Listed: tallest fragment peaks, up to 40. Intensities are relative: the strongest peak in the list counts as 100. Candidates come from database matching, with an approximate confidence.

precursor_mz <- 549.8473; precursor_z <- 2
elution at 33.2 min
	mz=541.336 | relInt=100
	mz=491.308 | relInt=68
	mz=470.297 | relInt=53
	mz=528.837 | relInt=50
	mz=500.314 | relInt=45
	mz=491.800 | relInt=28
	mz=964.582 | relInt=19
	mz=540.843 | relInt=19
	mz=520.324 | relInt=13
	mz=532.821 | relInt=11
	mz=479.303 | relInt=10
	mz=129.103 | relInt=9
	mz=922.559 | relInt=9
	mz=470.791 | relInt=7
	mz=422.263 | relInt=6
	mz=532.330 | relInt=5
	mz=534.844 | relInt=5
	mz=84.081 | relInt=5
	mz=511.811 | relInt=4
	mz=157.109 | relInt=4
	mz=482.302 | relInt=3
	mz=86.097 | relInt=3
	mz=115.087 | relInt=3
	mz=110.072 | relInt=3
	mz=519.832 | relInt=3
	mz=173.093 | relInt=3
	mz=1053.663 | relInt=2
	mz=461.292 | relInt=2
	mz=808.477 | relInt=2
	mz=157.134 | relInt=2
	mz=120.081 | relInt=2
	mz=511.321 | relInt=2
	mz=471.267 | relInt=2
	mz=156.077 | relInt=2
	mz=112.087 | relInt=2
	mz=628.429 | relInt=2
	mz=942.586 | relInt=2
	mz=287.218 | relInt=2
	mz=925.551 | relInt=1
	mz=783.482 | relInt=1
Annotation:
86.097	imm. L/I
112.087	imm. R-NH3
471.267	b4
482.302	b8-H2O^2+
491.308	b8^2+
540.843	precursor-H2O^2+
541.336	precursor-NH3^2+
628.429	y5
808.477	b7-NH3
925.551	y8-NH3
942.586	y8
964.582	b8-NH3
Best hit: RLSNRVVRV
P(correct): 0.90
Other contenders: none in contention
PTMs: none
Monoisotopic mass: 1097.6782 Da
Mass error: +1.7 ppm
Explained intensity: 43%
Bond coverage: 3 of 8
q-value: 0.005
From protein: Endoribonuclease LACTB2 (LACTB2, Q53H82)
Location: 10-18
Organism: Homo sapiens
Measured neutral mass: 1097.680 Da
Order taken from the database: L2-N4, R5-R8

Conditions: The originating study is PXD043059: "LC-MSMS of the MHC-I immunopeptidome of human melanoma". The material is from Homo sapiens. Recorded for this sample: extract: MHC class I immunoprecipitated peptides. Sample preparation did not include digestion with a protease. These spectra were measured on orbitrap.